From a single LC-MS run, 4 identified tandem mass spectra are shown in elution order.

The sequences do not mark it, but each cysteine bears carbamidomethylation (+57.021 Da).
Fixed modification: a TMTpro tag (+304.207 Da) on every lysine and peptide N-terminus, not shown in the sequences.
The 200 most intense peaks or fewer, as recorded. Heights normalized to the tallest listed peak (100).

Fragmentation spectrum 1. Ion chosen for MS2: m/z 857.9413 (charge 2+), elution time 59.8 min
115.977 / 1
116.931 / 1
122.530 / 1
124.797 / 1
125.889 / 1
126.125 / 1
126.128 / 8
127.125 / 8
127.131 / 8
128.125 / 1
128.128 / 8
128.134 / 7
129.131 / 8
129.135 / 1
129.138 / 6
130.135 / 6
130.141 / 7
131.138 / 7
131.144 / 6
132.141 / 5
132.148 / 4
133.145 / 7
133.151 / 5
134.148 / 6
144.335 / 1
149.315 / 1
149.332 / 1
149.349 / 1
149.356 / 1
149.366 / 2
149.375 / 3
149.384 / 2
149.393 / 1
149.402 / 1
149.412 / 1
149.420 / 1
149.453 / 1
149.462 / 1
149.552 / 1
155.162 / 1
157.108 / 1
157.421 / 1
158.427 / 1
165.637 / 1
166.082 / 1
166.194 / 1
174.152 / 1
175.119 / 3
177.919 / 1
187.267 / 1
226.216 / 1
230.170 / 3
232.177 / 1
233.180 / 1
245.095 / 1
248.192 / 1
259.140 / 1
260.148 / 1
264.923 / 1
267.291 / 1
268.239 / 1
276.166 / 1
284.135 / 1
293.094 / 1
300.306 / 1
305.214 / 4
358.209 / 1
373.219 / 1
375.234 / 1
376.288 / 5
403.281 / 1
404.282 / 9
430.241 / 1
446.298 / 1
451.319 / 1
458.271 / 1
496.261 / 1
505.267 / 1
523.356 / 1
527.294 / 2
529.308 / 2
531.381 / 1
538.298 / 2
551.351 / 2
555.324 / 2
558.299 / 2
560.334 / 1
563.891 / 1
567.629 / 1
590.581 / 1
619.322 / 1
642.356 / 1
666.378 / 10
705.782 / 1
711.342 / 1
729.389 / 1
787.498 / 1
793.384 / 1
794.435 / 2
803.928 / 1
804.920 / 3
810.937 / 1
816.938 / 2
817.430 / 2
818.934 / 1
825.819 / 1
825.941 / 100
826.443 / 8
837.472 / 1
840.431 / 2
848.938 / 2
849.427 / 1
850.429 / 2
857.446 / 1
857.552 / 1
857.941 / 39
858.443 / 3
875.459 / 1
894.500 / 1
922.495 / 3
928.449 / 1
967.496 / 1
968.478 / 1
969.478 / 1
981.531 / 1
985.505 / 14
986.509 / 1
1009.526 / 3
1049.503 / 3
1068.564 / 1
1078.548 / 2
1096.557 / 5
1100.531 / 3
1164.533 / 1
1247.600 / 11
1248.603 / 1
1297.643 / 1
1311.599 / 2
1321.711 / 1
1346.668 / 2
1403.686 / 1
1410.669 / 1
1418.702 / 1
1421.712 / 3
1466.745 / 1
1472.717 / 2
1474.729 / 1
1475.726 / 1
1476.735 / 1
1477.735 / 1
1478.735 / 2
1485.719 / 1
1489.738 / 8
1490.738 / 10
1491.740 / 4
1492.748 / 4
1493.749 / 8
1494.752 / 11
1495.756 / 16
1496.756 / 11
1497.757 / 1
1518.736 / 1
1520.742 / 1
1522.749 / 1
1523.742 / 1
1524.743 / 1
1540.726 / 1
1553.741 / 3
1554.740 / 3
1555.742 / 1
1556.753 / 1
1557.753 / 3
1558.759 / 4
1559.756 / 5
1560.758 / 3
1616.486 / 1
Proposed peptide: VFDQQSSPM(ox)VTR - 99%
Molecular formula: C67[13C]7H120N18[15N]2O24S; Precursor error: -0.0 ppm; Explained intensity: 67%; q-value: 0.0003; Protein match: Phosphatidylinositol 3,4,5-trisphosphate 5-phosphatase 2 (INPPL1, O15357)
Explained peaks:
tag reporter 126.125
tag reporter 126.128
tag reporter 127.125
tag reporter 127.131
tag reporter 128.125
tag reporter 128.128
tag reporter 128.134
tag reporter 129.131
tag reporter 129.135
tag reporter 129.138
tag reporter 130.135
tag reporter 130.141
tag reporter 131.138
tag reporter 131.144
tag reporter 132.141
tag reporter 132.148
tag reporter 133.145
tag reporter 133.151
tag reporter 134.148
y1-H2O 157.108
y1 175.119
y2-NH3 259.140
y2 276.166
cleaved tag 305.214
y3-NH3 358.209
y3 375.234
a1 376.288
b1 404.282
y4-CH4SO 458.271
a2 523.356
b2 551.351
y5-CH4SO 555.324
y5 619.322
y6-CH4SO 642.356
b3 666.378
y7-CH4SO 729.389
y7 793.384
b4 794.435
precursor-CH4SO^2+ 825.941
precursor-CH4SO^2+ isotope 826.443
precursor-H2O^2+ 848.938
precursor-NH3^2+ 849.427
y8-CH4SO 857.446
precursor^2+ 857.941
precursor^2+ isotope 858.443
a5 894.500
b5 922.495
a6 981.531
y9-CH4SO 985.505
y9-CH4SO isotope 986.509
b6 1009.526
y9 1049.503
a7 1068.564
b7-H2O 1078.548
b7 1096.557
y10-CH4SO 1100.531
y10 1164.533
y11-CH4SO 1247.600
y11-CH4SO isotope 1248.603
y11 1311.599
b10-H2O 1421.712
b11-H2O 1522.749
b11-H2O isotope 1523.742
b11-H2O 2nd isotope 1524.743

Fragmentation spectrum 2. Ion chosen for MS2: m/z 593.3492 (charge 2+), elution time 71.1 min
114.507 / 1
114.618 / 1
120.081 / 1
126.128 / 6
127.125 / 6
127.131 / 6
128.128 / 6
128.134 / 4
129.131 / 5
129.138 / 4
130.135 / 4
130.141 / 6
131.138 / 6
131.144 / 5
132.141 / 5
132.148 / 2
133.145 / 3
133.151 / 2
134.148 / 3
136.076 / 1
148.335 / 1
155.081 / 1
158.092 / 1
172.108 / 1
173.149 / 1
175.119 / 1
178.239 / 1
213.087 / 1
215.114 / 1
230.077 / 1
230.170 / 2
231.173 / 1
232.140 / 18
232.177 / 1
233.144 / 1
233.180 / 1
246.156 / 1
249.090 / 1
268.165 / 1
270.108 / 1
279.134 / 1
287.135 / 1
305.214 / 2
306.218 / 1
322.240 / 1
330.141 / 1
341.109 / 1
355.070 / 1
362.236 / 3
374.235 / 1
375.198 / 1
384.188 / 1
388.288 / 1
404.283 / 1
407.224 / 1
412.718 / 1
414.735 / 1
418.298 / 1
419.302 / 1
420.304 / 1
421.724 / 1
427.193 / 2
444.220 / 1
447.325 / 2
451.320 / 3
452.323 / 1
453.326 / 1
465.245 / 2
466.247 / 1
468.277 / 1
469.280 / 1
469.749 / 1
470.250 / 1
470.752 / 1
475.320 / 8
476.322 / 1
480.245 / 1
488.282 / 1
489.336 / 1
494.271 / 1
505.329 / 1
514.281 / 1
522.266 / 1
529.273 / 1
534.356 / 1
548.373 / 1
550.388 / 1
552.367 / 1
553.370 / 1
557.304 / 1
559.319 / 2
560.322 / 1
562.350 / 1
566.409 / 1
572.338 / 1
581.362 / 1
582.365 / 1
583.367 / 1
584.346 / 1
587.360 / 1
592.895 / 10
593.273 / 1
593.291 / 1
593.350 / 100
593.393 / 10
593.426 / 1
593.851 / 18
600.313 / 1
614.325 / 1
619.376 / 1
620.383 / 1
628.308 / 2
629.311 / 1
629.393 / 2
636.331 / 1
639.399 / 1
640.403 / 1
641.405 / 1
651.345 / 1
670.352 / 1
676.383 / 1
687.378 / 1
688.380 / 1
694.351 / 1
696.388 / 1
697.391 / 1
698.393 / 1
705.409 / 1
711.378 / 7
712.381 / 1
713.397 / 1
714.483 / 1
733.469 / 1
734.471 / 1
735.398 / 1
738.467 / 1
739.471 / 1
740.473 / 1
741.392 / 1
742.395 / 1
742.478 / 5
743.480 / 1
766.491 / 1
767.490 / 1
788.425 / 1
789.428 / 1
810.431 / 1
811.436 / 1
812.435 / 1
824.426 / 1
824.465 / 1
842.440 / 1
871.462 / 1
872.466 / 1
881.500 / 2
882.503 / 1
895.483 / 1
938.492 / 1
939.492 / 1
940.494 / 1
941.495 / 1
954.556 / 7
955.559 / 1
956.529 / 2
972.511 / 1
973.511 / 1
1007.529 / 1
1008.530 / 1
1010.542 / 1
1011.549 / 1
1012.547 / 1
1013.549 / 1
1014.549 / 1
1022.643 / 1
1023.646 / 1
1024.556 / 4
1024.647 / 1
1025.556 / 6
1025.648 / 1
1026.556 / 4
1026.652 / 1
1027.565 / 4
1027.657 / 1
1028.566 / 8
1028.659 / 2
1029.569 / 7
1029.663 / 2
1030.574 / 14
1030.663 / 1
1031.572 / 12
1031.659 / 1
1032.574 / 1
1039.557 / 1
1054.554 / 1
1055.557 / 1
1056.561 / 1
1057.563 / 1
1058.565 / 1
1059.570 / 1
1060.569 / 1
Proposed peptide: GIPGLPDGR - 99%
Molecular formula: C46[13C]7H89N13[15N]2O15; Precursor error: +0.0 ppm; Explained intensity: 61%; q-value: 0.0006; Protein match: Multifunctional protein CAD (CAD, P27708)
Explained peaks:
tag reporter 126.128
tag reporter 127.125
tag reporter 127.131
tag reporter 128.128
tag reporter 128.134
tag reporter 129.131
tag reporter 129.138
tag reporter 130.135
tag reporter 130.141
tag reporter 131.138
tag reporter 131.144
tag reporter 132.141
tag reporter 132.148
tag reporter 133.145
tag reporter 133.151
tag reporter 134.148
y1-NH3 158.092
y1 175.119
y2-NH3 215.114
y2 232.140
y2 isotope 233.144
int(IPG) 268.165
int(PDG) 270.108
cleaved tag 305.214
cleaved tag isotope 306.218
y3-NH3 330.141
b1 362.236
y4-NH3 427.193
y4 444.220
a2 447.325
b2 475.320
b2 isotope 476.322
int(PGLPD) 480.245
y5 557.304
precursor-H2O^2+ 584.346
precursor^2+ 593.350
precursor^2+ isotope 593.851
y6 614.325
b4 629.393
y7-NH3 694.351
y7 711.378
y7 isotope 712.381
a5 714.483
b5 742.478
b5 isotope 743.480
y8 824.465
b7 954.556
b7 isotope 955.559

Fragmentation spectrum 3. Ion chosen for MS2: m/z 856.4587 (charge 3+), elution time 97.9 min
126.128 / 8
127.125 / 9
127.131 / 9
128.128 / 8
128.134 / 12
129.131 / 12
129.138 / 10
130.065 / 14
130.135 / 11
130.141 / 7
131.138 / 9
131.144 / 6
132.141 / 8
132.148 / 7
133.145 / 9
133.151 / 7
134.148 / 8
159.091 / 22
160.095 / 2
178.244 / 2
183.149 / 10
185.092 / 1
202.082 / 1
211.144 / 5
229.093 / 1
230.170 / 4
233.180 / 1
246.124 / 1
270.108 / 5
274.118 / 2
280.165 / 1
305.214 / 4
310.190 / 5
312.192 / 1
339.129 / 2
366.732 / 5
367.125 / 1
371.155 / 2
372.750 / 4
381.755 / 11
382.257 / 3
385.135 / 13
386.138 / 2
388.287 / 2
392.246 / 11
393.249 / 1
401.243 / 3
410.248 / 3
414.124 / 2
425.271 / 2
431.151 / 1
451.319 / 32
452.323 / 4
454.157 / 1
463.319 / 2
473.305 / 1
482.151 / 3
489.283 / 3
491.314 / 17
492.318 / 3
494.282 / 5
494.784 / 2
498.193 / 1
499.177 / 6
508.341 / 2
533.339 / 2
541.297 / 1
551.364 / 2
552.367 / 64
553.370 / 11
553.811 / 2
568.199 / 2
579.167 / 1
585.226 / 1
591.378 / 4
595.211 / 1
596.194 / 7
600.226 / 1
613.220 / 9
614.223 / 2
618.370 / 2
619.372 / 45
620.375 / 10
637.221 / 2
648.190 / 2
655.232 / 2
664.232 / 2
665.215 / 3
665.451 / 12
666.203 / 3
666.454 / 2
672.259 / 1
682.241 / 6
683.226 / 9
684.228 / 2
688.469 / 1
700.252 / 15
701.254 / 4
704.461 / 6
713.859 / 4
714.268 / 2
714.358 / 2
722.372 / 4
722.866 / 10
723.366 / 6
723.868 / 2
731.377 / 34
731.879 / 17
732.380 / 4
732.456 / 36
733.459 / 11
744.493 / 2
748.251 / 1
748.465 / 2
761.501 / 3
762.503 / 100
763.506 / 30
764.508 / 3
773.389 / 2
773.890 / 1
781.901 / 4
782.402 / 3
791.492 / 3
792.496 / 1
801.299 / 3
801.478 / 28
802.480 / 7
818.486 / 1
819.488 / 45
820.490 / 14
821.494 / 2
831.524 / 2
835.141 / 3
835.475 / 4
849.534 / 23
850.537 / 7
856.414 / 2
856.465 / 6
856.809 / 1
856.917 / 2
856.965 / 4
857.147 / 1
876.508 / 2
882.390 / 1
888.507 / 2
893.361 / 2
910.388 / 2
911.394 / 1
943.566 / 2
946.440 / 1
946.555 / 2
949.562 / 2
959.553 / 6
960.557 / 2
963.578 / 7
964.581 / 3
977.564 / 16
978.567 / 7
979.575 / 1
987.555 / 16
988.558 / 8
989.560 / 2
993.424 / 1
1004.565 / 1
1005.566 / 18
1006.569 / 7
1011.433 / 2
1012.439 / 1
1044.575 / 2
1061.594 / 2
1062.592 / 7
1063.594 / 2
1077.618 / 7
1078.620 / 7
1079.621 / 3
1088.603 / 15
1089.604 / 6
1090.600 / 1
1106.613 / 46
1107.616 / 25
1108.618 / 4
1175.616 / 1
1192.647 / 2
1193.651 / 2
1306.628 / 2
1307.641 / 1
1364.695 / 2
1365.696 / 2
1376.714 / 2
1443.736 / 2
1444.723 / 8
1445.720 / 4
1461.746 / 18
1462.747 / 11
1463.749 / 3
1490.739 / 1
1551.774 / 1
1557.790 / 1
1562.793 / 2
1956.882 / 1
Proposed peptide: SVQLSWTPGDDNNSPITK - 99%
Molecular formula: C100[13C]14H181N25[15N]4O37; Precursor error: +0.7 ppm; Explained intensity: 81%; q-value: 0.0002; Protein match: Neuronal cell adhesion molecule (NRCAM, Q92823)
Explained peaks:
tag reporter 126.128
tag reporter 127.125
tag reporter 127.131
tag reporter 128.128
tag reporter 128.134
tag reporter 129.131
tag reporter 129.138
tag reporter 130.135
tag reporter 130.141
tag reporter 131.138
tag reporter 131.144
tag reporter 132.141
tag reporter 132.148
tag reporter 133.145
tag reporter 133.151
tag reporter 134.148
Imm-W 159.091
Imm-W isotope 160.095
int(PI-CO) 183.149
int(SP) 185.092
int(NS) 202.082
int(PI) 211.144
int(NN) 229.093
int(SW-CO) 246.124
int(PGD) 270.108
int(SW) 274.118
cleaved tag 305.214
int(PIT) 312.192
int(TPGD) 371.155
y4-H2O^2+ 372.750
y4^2+ 381.755
y4^2+ isotope 382.257
int(PGDD) 385.135
int(PGDD) isotope 386.138
b1 392.246
b1 isotope 393.249
y5^2+ 425.271
int(DNNS) 431.151
y1 451.319
y1 isotope 452.323
a2 463.319
b2-H2O 473.305
b2 491.314
b2 isotope 492.318
int(PGDDN) 499.177
y2 552.367
y2 isotope 553.370
a3 591.378
int(PGDDNN) 613.220
int(PGDDNN) isotope 614.223
b3 619.372
b3 isotope 620.375
y3 665.451
y3 isotope 666.454
a4 704.461
y11-H2O^2+ 722.372
y11-NH3^2+ 722.866
y11-NH3^2+ isotope 723.366
y11-NH3^2+ 2nd isotope 723.868
y11^2+ 731.377
y11^2+ isotope 731.879
y11^2+ 2nd isotope 732.380
b4 732.456
b4 isotope 733.459
y4-H2O 744.493
y4 762.503
y4 isotope 763.506
y4 2nd isotope 764.508
y12-NH3^2+ 773.389
y12-NH3^2+ isotope 773.890
y12^2+ 781.901
y12^2+ isotope 782.402
a5 791.492
a5 isotope 792.496
b5-H2O 801.478
b5-H2O isotope 802.480
b5 819.488
b5 isotope 820.490
b5 2nd isotope 821.494
y5-H2O 831.524
y5 849.534
y5 isotope 850.537
y6-NH3 946.555
y6 963.578
y6 isotope 964.581
b6-H2O 987.555
b6-H2O isotope 988.558
b6-H2O 2nd isotope 989.560
b6 1005.566
b6 isotope 1006.569
y7 1077.618
a7 1078.620
a7 isotope 1079.621
b7-H2O 1088.603
b7-H2O isotope 1089.604
b7-H2O 2nd isotope 1090.600
b7 1106.613
b7 isotope 1107.616
b7 2nd isotope 1108.618
y8-NH3 1175.616
y8 1192.647
y8 isotope 1193.651
y10 1364.695
y10 isotope 1365.696
y11-H2O 1443.736
y11-NH3 1444.723
y11-NH3 isotope 1445.720
y11 1461.746
a11 1462.747
a11 isotope 1463.749
b11 1490.739
y12 1562.793

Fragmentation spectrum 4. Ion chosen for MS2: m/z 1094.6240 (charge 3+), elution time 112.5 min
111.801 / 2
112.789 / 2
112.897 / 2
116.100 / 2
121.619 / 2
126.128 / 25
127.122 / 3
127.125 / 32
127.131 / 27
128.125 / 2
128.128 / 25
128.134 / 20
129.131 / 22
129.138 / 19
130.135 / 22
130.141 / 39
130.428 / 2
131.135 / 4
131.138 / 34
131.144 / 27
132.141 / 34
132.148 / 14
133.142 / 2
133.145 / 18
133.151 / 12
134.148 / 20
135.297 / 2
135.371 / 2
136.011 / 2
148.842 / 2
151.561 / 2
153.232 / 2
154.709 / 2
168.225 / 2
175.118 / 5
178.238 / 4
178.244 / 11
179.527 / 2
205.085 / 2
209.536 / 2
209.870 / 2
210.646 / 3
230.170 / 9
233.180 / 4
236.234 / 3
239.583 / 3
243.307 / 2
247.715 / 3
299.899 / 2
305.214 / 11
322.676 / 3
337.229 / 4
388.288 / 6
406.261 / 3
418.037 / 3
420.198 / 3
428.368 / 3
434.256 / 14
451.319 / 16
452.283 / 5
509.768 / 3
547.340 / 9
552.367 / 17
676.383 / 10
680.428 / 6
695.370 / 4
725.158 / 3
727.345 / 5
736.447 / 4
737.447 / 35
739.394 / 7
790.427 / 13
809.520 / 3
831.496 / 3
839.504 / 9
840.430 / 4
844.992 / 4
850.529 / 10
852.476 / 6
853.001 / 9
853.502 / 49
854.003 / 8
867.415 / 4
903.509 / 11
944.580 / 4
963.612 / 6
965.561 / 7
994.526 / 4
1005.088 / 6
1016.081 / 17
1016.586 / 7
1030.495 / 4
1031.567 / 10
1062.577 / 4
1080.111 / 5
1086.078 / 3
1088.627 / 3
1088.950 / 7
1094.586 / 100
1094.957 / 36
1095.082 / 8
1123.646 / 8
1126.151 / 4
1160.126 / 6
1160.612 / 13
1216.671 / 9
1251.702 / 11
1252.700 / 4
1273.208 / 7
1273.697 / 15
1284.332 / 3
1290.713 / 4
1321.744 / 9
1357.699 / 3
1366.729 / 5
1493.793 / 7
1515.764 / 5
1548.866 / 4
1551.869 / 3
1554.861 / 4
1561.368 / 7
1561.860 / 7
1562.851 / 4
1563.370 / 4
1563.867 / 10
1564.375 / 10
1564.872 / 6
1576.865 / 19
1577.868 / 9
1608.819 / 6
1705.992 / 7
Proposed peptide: ELENLQELKPLDQCLIGQTK - 99%
Molecular formula: C126[13C]21H248N30[15N]6O44S; Precursor error: -0.6 ppm; Explained intensity: 64%; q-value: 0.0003; Protein match: Tyrosine-protein phosphatase non-receptor type 13 (PTPN13, Q12923)
Explained peaks:
tag reporter 126.128
tag reporter 127.122
tag reporter 127.125
tag reporter 127.131
tag reporter 128.125
tag reporter 128.128
tag reporter 128.134
tag reporter 129.131
tag reporter 129.138
tag reporter 130.135
tag reporter 130.141
tag reporter 131.135
tag reporter 131.138
tag reporter 131.144
tag reporter 132.141
tag reporter 132.148
tag reporter 133.142
tag reporter 133.145
tag reporter 133.151
tag reporter 134.148
cleaved tag 305.214
a1 406.261
b1 434.256
y1 451.319
b2 547.340
y2 552.367
b3 676.383
y3 680.428
int(PLDQCL) 727.345
y4 737.447
b4 790.427
b9-NH3^2+ 844.992
y5 850.529
b9^2+ 853.502
b9^2+ isotope 854.003
b5 903.509
y6 963.612
y12^2+ 1005.088
b12^2+ 1016.081
b12^2+ isotope 1016.586
b6 1031.567
b13^2+ 1080.111
precursor-H2O^3+ 1088.627
y7 1123.646
y14^2+ 1126.151
b14^2+ 1160.126
b7 1160.612
b15^2+ 1216.671
y8 1251.702
y8 isotope 1252.700
b16^2+ 1273.208
b8 1273.697
y9 1366.729
y11 1576.865
y11 isotope 1577.868
b9 1705.992

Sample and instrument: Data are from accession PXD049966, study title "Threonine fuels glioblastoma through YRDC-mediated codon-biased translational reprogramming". The sample was obtained from Homo sapiens. Experimental condition: strain: GSC456; material: glioblastoma stem cells; health: glioblastoma; fraction: 04. Protease: trypsin. Mass spectrometer: Orbitrap Fusion Lumos. Fragmentation method: HCD.